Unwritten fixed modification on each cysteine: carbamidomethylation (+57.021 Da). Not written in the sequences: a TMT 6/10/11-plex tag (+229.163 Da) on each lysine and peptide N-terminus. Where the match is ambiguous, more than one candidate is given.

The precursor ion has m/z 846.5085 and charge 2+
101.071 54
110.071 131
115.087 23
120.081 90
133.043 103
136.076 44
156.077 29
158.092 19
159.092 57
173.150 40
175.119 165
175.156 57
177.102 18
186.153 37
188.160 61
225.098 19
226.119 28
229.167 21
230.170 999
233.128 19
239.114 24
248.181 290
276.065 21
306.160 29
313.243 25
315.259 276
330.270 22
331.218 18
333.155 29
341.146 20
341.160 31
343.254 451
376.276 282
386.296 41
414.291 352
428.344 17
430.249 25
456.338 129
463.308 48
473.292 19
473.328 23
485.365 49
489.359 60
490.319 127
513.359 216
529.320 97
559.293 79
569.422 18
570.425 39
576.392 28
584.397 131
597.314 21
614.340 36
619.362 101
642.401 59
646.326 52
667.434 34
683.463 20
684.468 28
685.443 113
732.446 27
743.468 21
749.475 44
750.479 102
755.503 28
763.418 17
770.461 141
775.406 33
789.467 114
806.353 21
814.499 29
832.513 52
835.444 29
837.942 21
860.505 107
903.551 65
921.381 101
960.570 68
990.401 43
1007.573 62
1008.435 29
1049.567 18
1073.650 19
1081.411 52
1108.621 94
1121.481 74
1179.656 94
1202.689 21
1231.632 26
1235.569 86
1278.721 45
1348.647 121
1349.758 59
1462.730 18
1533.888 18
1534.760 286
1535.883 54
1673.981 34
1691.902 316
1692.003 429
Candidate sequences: {"LAVATFAGIENK": 0.99}
Modifications: only the fixed ones
Molecular formula: C72[13C]8H132N16[15N]2O21
Error: +0.1 ppm
Bonds covered: 11 of 11
Species: Homo sapiens
Interpreted peaks: 120.08 imm F, 230.17 intact tag, 315.26 a1+, 343.25 b1+, 376.28 y1+, 386.30 a2+, 414.29 b2+, 473.29 y2-NH3+, 485.37 a3+, 490.32 y2+, 513.36 b3+, 584.40 b4+, 619.36 y3+, 667.43 b5-H2O+, 685.44 b5+, 732.45 y4+, 789.47 y5+, 814.50 b6-H2O+, 832.51 b6+, 860.51 y6+, 903.55 b7+, 960.57 b8+, 1007.57 y7+, 1073.65 b9+, 1108.62 y8+, 1179.66 y9+, 1202.69 b10+, 1278.72 y10+, 1349.76 y11+, 1692.00 precursor+

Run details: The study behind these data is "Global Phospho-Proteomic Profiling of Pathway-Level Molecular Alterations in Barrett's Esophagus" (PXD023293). Sample species: Homo sapiens. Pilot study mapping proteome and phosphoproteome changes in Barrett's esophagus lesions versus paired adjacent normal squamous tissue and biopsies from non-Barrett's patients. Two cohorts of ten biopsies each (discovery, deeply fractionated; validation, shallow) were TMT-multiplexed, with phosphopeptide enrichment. Sample conditions: material: esophageal biopsy; multiplexed: Barrett's esophagus, paired adjacent normal and non-Barrett's control biopsies. Cleaved with trypsin. MS instrument: Q Exactive HF-X. Fragments with a clear isotope pattern were recalculated as singly charged ions.